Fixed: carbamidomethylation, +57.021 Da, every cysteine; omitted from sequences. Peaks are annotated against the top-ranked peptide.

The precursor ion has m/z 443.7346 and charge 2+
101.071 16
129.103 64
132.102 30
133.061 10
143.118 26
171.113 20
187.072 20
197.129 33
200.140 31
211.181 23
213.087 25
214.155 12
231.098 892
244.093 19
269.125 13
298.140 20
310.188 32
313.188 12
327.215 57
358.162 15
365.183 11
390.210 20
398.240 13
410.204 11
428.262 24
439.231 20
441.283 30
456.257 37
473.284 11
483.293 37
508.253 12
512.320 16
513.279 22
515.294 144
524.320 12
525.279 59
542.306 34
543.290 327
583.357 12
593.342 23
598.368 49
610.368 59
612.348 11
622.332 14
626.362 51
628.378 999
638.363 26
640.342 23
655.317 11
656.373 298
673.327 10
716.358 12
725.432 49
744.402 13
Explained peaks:
143.118  a2
171.113  b2
213.087  y2-H2O
231.098  y2
310.188  b3-NH3
327.215  b3
428.262  a4
439.231  b4-NH3
456.257  b4
515.294  a5
525.279  b5-H2O
543.290  b5
628.378  a6
638.363  b6-H2O
656.373  b6
716.358  y6
Rank 1: GIRESLPD 99%
Modified residues: none
Formula: C37H63N11O14
Monoisotopic mass: 885.4556 Da
Precursor error: -1.1 ppm
Cleavages seen: 5 of 7
From protein: Adenosylhomocysteinase (ahcy-1, P27604)
Species: Caenorhabditis elegans
Measured neutral mass: 885.455 Da
Peptide ends: one end was not made by the enzyme

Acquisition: Sample organism: Caenorhabditis elegans. Experimental condition: strain: syp-4::ha(ie29); gfp::cosa-1(meIs8); genotype: HA-tagged SYP-4, GFP-tagged COSA-1; material: meiotic nuclei from germline; time: young adult (48 hours after L1); medium: peptone-enriched nematode growth medium with E. coli OP50; treatment: bait: anti-HA antibody (SYP-4::HA); extract: anti-HA immunoprecipitation, in-gel digestion. The digestion used chymotrypsin.